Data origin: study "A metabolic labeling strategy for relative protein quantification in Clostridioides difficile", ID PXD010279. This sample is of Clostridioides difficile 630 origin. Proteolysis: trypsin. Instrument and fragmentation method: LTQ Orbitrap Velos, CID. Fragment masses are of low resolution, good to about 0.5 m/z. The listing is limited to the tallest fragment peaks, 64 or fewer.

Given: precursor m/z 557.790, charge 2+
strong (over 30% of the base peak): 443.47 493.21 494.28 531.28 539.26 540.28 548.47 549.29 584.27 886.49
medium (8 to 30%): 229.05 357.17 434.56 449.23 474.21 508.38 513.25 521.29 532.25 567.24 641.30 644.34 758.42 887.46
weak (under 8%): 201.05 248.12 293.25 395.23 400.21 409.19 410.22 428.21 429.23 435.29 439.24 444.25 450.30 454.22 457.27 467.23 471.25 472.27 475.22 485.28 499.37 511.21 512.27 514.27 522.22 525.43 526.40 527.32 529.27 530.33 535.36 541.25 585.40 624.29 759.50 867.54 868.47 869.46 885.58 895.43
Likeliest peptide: VEQNIGPETK (99%)
Modifications: none | Formula: C47H79N13O18 | Calculated monoisotopic mass: 1113.5666 Da | Matched intensity: 49% | Bond coverage: 7 of 9 | Protein match: ATP-dependent DNA helicase PcrA (pcrA, Q18D66) | Residues: 70-79 | Neutral mass: 1113.565 Da
Fragment ions: prec-H2O++ at 548.47, y5 at 531.28, y8 at 886.49, b5 at 584.27, y4 at 474.21, y7 at 758.42, y5 isotope at 532.25, y5-H2O at 513.25, y6 at 644.34, b6 at 641.30, b3 at 357.17, b2 at 229.05, y8 isotope at 887.46, b5-NH3 at 567.24, y9++ at 508.38, b4 at 471.25, b6-NH3 at 624.29, b5 isotope at 585.40, y8-NH3 at 869.46, y4 isotope at 475.22, a2 at 201.05, y4-NH3 at 457.27, y7 isotope at 759.50, y2 at 248.12, b8 at 867.54, b4-NH3 at 454.22